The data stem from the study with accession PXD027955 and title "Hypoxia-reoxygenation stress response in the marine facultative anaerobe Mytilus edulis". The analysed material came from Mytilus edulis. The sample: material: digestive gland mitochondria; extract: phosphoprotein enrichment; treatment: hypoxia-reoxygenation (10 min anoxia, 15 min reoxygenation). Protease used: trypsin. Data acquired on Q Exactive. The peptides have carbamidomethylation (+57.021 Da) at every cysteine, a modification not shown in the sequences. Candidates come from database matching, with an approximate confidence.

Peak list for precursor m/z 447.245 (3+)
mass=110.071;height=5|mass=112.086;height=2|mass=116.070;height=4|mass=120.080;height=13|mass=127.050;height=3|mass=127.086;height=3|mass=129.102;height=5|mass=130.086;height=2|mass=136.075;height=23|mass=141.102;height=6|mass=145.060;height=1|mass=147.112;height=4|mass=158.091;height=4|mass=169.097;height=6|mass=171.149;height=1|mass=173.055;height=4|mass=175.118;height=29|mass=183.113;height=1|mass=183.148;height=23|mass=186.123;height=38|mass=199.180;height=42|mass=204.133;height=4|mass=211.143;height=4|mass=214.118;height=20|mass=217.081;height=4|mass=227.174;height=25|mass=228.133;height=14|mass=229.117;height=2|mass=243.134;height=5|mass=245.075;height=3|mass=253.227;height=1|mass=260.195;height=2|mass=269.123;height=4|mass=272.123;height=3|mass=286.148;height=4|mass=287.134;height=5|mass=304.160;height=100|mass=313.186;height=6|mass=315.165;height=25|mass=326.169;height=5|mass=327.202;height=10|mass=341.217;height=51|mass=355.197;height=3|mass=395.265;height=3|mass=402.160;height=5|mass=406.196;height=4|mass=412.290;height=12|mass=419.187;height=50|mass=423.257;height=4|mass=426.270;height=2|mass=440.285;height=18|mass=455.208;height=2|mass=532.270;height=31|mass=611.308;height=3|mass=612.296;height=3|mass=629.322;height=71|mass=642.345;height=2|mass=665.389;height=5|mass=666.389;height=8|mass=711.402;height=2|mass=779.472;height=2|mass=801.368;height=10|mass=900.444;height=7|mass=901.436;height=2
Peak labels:
175.118  y1
304.160  y2
419.187  y3
532.270  y4
629.322  y5
315.165  y5²⁺
801.368  y7
900.444  y8
227.174  b2
341.217  b3
440.285  b4
711.402  b7
158.091  y1-NH3
286.148  y2-H2O
287.134  y2-NH3
402.160  y3-NH3
611.308  y5-H2O
612.296  y5-NH3
423.257  b4-NH3
199.180  a2
412.290  a4
145.060  int. GD-CO
173.055  int. GD
183.148  int. PI-CO
186.123  int. NV-CO
211.143  int. PI
214.118  int. NV
217.081  int. DE-CO
228.133  int. IN
229.117  int. ID
245.075  int. DE
272.123  int. VGD
313.186  int. NVV
326.169  int. DPI
327.202  int. INV
426.270  int. INVV
455.208  int. PIDE
112.086  immonium R-NH3
Possible identities:
* IINVVGDPIDER (confidence 0.99)
Formula: C58H98N16O20
Backbone bonds with an ion: 9 of 11
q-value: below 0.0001
Observed mass: 1338.713 Da
Order not fixed by the main ion series: G6-D7